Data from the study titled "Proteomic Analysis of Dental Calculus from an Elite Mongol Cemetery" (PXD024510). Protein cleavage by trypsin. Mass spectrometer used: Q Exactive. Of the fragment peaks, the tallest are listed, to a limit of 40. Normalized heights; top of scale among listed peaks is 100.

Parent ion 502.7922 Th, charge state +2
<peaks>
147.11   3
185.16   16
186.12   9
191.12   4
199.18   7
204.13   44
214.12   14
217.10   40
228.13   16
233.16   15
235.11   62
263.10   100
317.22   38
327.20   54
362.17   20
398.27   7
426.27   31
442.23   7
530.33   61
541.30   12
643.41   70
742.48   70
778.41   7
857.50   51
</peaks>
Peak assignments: 147.11 y1, 186.12 y2-H2O, 204.13 y2, 214.12 int NV, 228.13 int IN, 235.11 a2, 263.10 b2, 317.22 y3, 327.20 int VIN, 362.17 b3, 398.27 y4-H2O, 426.27 int VINV, 442.23 int DVIN, 530.33 y5, 643.41 y6, 742.48 y7, 857.50 y8
Peptide matches:
#1 FDVINVIGK: 99%
Calculated mass: 1003.5702 Da
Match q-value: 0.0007
Order not fixed by the main ion series: N5-V6